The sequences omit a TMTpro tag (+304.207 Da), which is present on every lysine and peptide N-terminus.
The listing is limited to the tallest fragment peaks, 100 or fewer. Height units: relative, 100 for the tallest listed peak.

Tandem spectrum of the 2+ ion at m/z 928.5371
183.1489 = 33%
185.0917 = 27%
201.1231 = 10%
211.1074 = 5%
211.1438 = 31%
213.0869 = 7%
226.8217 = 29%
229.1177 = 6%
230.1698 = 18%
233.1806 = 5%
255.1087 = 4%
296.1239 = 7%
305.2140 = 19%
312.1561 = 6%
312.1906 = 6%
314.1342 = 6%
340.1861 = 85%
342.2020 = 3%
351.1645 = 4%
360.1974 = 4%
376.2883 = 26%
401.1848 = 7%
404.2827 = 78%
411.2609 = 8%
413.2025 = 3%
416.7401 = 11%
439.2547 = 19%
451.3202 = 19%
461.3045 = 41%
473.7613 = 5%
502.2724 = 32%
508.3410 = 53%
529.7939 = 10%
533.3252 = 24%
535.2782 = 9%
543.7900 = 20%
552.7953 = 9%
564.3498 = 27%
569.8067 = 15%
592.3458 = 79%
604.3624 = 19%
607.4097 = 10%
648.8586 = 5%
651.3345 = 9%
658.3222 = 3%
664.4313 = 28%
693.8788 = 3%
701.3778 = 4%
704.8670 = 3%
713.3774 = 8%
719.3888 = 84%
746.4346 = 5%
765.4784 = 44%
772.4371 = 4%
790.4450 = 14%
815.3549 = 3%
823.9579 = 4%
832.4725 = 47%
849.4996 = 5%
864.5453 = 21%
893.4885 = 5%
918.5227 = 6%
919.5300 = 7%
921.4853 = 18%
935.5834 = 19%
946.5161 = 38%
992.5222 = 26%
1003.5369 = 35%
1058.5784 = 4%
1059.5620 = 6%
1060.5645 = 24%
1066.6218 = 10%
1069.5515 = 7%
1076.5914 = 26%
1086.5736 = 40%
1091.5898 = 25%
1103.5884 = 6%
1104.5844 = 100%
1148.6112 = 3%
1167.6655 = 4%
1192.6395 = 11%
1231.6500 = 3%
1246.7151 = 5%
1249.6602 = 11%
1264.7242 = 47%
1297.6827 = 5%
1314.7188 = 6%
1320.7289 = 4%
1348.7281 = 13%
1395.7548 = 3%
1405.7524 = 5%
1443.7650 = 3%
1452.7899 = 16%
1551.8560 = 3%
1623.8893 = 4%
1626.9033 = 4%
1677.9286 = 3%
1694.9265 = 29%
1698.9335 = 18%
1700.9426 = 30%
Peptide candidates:
#1 VGMPTMAVTGVGK 99%
PTMs: only the fixed ones
Theoretical neutral mass: 1855.0557 Da
Mass error: +2.1 ppm
Matched intensity: 40%
Bonds covered: 12 of 12
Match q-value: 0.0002
Precursor neutral mass: 1855.060 Da
Stretches of unproven order: none
Peak labels: y1 451.3202, y2 508.3410, y3 607.4097, y4 664.4313, y5 765.4784, y6 864.5453, y7 935.5834, y8 1066.6218, y9 1167.6655, y10 1264.7242, y11 1395.7548, y12 1452.7899, b1 404.2827, b2 461.3045, b3 592.3458, b5 790.4450, b6 921.4853, b7 992.5222, b8 1091.5898, b9 1192.6395, b10 1249.6602, b11 1348.7281, b12 1405.7524, y10-H2O 1246.7151, b5-H2O 772.4371, b10-H2O 1231.6500, a1 376.2883, a3 564.3498, a6 893.4885, a11 1320.7289, precursor-H2O^2 919.5300, PTMA internal 401.1848, whole tag 305.2140

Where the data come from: Protein digestion was performed with trypsin. Data were collected on Orbitrap Fusion Lumos.